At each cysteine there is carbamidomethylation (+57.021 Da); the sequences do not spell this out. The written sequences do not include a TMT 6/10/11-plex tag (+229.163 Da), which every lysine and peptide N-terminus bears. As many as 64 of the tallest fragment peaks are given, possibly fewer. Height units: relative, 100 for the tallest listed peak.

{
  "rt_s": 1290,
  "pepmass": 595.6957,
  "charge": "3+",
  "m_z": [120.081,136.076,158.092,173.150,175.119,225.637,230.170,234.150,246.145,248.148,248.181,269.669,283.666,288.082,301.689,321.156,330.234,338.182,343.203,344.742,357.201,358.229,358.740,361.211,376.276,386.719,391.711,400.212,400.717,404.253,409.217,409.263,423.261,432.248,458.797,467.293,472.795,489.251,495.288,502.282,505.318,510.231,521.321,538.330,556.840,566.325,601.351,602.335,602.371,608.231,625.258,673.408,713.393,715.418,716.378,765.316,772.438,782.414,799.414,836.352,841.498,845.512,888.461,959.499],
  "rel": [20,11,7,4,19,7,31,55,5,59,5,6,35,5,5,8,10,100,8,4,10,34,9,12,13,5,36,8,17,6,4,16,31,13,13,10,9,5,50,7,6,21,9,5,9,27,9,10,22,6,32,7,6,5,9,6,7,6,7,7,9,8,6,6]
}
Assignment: KEEVPAAPEK
Confidence in the match: fairly confident
Lower-ranked matches: none
Mods: only the fixed ones
Monoisotopic mass: 1784.0652 Da
Explained intensity: 17%
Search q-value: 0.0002
Taxon: Rattus norvegicus
Measured neutral mass: 1784.065 Da
Residues whose order the peaks leave open: K1-E2
What each peak is:
mz,ion
376.276,y1
505.318,y2
602.371,y3
301.689,y3++
673.408,y4
841.498,y6
358.740,b2++
845.512,b3
423.261,b3++
472.795,b4++
521.321,b5++
556.840,b6++
230.170,intact tag

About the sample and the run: Sample source (organism): Rattus norvegicus. Experimental condition: material: whole brain. Digest: trypsin. Spectra were acquired by HCD fragmentation; the instrument was Orbitrap Fusion.